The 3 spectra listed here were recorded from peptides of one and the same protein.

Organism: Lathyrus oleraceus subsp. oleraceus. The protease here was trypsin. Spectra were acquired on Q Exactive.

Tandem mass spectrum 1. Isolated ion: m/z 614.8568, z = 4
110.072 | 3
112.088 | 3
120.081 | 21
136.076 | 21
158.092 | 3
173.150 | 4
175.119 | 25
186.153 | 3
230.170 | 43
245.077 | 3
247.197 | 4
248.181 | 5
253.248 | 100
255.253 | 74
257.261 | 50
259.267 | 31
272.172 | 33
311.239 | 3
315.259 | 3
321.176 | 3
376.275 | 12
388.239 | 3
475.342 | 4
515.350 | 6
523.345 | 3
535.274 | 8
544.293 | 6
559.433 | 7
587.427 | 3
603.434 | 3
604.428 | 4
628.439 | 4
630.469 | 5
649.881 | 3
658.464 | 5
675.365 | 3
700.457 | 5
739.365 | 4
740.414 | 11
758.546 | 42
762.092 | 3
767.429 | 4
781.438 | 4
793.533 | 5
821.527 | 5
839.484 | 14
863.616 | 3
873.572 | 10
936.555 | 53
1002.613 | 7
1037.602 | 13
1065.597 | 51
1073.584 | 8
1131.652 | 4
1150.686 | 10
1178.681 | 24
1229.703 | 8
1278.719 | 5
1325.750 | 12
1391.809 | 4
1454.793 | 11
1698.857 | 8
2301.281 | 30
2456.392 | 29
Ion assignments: [(175.12, "y1 +R"), (758.55, "y4 +LLK[+229.1629]"), (873.57, "y5 +D"), (1002.61, "y6 +E"), (1131.65, "y7 +E"), (1278.72, "y8 +F"), (1391.81, "y9 +L"), (587.43, "b1 +[+229.1629]-K[+229.1629]"), (658.46, "b2 +A"), (821.53, "b3 +Y"), (936.56, "b4 +D"), (1065.60, "b5 +E"), (1178.68, "b6 +L"), (1325.75, "b7 +F"), (1454.79, "b8 +E"), (1698.86, "b10 +ED"), (158.09, "y1-NH3"), (515.35, "y2-NH3"), (628.44, "y3-NH3"), (559.43, "a1"), (630.47, "a2"), (793.53, "a3"), (1037.60, "a5"), (1150.69, "a6"), (2456.39, "p"), (112.09, "imm R-NH3"), (120.08, "imm F"), (136.08, "imm Y"), (230.17, "intact tag")]
ID: [+229.1629]-K[+229.1629]AYDELFEEDLLK[+229.1629]R, probability 0.99

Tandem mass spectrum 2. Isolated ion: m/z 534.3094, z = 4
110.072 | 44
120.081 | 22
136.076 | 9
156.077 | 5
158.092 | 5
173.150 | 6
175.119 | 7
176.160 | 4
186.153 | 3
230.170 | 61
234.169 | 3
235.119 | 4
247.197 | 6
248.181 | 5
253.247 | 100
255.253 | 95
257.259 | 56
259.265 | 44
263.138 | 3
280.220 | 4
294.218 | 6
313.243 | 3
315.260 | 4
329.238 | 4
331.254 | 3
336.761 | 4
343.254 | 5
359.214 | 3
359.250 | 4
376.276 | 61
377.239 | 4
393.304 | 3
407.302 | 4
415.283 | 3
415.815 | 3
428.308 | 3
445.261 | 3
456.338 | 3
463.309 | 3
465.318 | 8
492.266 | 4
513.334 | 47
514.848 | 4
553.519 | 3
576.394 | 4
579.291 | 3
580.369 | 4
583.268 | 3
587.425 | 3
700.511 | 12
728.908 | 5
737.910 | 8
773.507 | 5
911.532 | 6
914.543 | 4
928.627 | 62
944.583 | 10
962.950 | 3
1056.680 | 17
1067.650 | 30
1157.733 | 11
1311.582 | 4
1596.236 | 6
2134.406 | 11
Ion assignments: [(376.28, "y1 +K[+229.1629]"), (513.33, "y2 +H"), (587.43, "b1 +[+229.1629]-K[+229.1629]"), (294.22, "b1(2+)"), (700.51, "b2 +L"), (407.30, "b3(2+) +L"), (928.63, "b4 +D"), (1056.68, "b5 +Q"), (1157.73, "b6 +T"), (737.91, "b9(2+) +SDD"), (359.25, "y1-NH3"), (728.91, "b9-H2O(2+)"), (110.07, "imm H"), (120.08, "imm F"), (230.17, "intact tag")]
ID: [+229.1629]-K[+229.1629]LLDQTSDDFHK[+229.1629], probability 0.99

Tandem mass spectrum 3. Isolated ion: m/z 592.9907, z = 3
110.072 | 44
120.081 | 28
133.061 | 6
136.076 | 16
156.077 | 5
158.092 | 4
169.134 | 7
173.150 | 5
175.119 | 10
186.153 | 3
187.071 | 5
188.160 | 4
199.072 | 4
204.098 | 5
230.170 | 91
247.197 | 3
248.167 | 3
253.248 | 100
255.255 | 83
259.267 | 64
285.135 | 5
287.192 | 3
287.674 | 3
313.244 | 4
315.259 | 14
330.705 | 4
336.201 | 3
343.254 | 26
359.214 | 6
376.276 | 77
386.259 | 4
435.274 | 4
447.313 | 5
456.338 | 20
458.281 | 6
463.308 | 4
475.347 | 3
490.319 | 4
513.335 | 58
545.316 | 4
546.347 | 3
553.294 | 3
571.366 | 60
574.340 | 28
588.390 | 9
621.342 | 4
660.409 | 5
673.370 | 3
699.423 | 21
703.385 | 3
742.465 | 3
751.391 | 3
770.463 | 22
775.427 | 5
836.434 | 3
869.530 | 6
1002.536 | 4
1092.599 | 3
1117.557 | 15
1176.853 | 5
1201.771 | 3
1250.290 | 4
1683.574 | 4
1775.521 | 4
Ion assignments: [(376.28, "y1 +K[+229.1629]"), (513.34, "y2 +H"), (660.41, "y3 +F"), (330.71, "y3(2+)"), (775.43, "y4 +D"), (343.25, "b1 +[+229.1629]-L"), (456.34, "b2 +L"), (571.37, "b3 +D"), (699.42, "b4 +Q"), (1002.54, "b7 +TSD"), (1117.56, "b8 +D"), (315.26, "a1"), (110.07, "imm H"), (120.08, "imm F"), (230.17, "intact tag")]
ID: [+229.1629]-LLDQTSDDFHK[+229.1629], probability 0.99

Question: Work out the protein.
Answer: Annexin (KIW84_056064, A0A9D4WX61, Pisum sativum).

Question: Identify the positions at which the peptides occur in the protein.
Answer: KAYDELFEEDLLKR (50-63), KLLDQTSDDFHK (219-230), LLDQTSDDFHK (220-230).

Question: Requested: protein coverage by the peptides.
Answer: Of the 315 residues in the protein, the peptides cover 26, or 8%.